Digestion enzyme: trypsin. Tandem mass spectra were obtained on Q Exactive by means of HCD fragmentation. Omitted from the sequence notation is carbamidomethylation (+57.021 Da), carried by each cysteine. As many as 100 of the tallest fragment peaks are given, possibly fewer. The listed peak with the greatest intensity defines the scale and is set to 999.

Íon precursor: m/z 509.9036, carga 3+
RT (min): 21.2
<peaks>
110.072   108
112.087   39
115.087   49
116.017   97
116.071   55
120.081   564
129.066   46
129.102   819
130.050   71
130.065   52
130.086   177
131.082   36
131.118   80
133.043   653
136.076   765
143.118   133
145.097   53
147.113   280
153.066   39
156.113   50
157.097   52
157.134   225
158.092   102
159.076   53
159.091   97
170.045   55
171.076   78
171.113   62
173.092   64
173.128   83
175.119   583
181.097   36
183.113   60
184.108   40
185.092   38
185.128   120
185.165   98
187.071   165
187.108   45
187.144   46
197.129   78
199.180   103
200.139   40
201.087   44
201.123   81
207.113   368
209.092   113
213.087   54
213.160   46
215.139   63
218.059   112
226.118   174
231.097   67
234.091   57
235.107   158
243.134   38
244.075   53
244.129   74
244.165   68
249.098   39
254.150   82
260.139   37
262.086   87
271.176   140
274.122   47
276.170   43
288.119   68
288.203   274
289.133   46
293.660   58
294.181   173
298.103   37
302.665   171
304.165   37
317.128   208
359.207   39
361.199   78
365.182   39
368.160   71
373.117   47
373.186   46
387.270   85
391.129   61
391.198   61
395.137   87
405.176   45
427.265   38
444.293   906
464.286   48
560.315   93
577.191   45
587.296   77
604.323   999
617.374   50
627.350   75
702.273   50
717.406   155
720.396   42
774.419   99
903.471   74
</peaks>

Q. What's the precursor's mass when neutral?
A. 1526.689 Da, from (m/z − 1.00728) × 3.

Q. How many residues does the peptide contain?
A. Peptide length = 13 residues.

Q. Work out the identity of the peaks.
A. 175.119: y1 +R, 288.203: y2 +L, 387.270: y3 +V, 444.293: y4 +G, 604.323: y5 +C, 302.665: y5^2, 717.406: y6 +I, 359.207: y6^2, 903.471: y8 +GE, 235.107: b2 +AY, 395.137: b3 +C, 158.092: y1-17, 271.176: y2-17, 427.265: y4-17, 587.296: y5-17, 207.113: a2, 288.119: TEG internal, 317.128: CGV internal, 373.117: CTE-18 internal, 391.129: CTE internal, 112.087: immonium R-17, 133.043: immonium C(cam), 136.076: immonium Y

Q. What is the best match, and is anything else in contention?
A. AYCTEGEICGVLR 0.99

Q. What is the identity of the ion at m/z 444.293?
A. m/z 444.293 is due to y4, that is, the last 4 residues (GVLR), charge 1+.

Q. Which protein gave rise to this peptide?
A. Methylmalonyl-CoA mutase domain-containing protein (HMPREF9453_01381, H1D193, Dialister succinatiphilus), residues 529 to 541.

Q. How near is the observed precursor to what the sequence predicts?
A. The m/z calculates to 509.9025, so the error is +2.1 ppm.